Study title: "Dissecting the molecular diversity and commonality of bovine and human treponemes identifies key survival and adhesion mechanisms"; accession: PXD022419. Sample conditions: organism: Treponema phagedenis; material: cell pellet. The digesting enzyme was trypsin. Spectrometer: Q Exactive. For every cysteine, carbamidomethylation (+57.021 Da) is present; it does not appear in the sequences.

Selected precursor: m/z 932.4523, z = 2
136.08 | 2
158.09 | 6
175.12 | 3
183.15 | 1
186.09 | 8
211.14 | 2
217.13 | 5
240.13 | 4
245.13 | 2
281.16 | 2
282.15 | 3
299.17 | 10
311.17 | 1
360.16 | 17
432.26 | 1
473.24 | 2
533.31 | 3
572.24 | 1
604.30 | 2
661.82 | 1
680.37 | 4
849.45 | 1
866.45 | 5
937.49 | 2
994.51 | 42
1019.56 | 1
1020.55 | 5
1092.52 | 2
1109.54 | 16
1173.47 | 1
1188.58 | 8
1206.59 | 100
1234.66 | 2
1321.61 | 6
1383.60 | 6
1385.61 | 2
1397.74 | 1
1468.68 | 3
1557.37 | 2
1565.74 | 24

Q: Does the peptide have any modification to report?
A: Yes. What should be reported: deamidation on N8.

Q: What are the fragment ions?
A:
a2: 158.09
y1: 175.12
int(LP-CO): 183.15
b2: 186.09
int(LP): 211.14
int(PF-CO): 217.13
int(PF): 245.13
b3-H2O: 281.16
b3-NH3: 282.15
b3: 299.17
int(PFD): 360.16
y4: 432.26
int(LPFD): 473.24
y5: 533.31
int(PFDPN[+0.9840]): 572.24
y6: 680.37
y7: 866.45
y8: 937.49
y9: 994.51
y10-NH3: 1092.52
y10: 1109.54
y11-H2O: 1188.58
y11: 1206.59
y12: 1321.61
y13: 1468.68
y14: 1565.74

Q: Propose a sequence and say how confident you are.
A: NALPFDPN[+0.9840]GAWFTSGLR
Confidence in the match: 99%